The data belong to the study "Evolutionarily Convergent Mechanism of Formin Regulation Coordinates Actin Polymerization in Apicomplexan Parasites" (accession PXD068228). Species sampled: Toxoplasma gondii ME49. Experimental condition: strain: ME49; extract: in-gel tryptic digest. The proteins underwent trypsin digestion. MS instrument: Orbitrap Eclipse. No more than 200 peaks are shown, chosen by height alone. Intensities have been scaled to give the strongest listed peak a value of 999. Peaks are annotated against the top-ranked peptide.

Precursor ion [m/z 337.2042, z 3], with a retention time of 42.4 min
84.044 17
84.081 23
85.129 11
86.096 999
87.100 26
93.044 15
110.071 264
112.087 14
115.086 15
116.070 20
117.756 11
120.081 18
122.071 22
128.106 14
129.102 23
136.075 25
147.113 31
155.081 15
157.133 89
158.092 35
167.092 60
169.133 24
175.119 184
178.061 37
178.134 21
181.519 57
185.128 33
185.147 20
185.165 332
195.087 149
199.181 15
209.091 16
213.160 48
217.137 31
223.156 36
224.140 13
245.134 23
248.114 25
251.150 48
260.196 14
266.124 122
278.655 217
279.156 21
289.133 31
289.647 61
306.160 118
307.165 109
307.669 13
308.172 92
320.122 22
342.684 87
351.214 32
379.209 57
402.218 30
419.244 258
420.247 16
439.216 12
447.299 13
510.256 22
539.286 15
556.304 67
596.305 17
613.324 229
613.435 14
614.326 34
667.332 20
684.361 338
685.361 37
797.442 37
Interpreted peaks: 175.12 -> y(1), 306.16 -> y(2), 419.24 -> y(3), 556.30 -> y(4), 278.66 -> y(4)^2, 613.32 -> y(5), 684.36 -> y(6), 342.68 -> y(6)^2, 797.44 -> y(7), 213.16 -> b(2), 158.09 -> y(1)-NH3, 289.13 -> y(2)-NH3, 402.22 -> y(3)-NH3, 667.33 -> y(6)-NH3, 185.17 -> a(2), 157.13 -> int(LA-CO), 167.09 -> int(GH-CO), 185.13 -> int(LA), 195.09 -> int(GH), 217.14 -> int(LM-CO), 223.16 -> int(HL-CO), 245.13 -> int(LM), 251.15 -> int(HL), 266.12 -> int(AGH), 308.17 -> int(GHL), 379.21 -> int(LAGH), 86.10 -> L/I immonium, 110.07 -> H immonium, 112.09 -> R-NH3 immonium, 87.10 -> L/I immonium M+1, 279.16 -> y(4)^2 M+1, 420.25 -> y(3) M+1, 614.33 -> y(5) M+1, 685.36 -> y(6) M+1
Best hit: LVLAGHLMR, confident, 99%
Calculated monoisotopic mass: 1008.5903 Da; Precursor mass error: +0.5 ppm; Backbone bonds with an ion: 7 of 8; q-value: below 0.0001; Protein match: Myosin H (TGME49_243250, A0A125YQD4); Species: Toxoplasma gondii; Measured neutral mass: 1008.591 Da